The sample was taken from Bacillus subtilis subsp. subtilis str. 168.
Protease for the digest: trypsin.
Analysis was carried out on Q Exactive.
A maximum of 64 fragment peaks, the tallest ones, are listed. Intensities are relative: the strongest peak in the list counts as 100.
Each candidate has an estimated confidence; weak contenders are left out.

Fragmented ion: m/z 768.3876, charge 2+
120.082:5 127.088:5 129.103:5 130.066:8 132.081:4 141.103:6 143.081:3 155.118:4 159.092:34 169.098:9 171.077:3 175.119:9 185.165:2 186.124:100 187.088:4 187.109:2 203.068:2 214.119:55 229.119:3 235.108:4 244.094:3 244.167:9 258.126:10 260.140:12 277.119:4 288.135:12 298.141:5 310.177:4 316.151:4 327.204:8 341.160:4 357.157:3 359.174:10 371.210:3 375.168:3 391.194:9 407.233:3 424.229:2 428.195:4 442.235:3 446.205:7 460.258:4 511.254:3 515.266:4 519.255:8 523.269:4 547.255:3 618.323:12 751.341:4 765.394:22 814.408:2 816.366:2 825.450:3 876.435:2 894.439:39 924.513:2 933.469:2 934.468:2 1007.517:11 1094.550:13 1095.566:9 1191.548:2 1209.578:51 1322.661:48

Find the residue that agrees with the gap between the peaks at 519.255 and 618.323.
A difference of 99.068 is observed; it matches valine (V), residue mass 99.068.

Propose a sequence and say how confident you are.
NVLDSIEFVQSER
Posterior probability: 0.99

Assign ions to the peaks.
120.08 imm. F | 175.12 y(1) | 186.12 a(2) | 203.07 int(DS) | 214.12 b(2) | 229.12 int(LD) | 277.12 int(EF) | 298.14 int(LDS-18) | 310.18 b(3)-17 | 316.15 int(LDS) | 327.20 b(3) | 391.19 y(3) | 442.24 b(4) | 511.25 b(5)-18 | 519.26 y(4) | 618.32 y(5) | 765.39 y(6) | 894.44 y(7) | 1007.52 y(8) | 1094.55 y(9) | 1209.58 y(10) | 1322.66 y(11)

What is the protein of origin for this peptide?
Phenylalanine--tRNA ligase beta subunit (pheT, P17922), residues 637 to 649.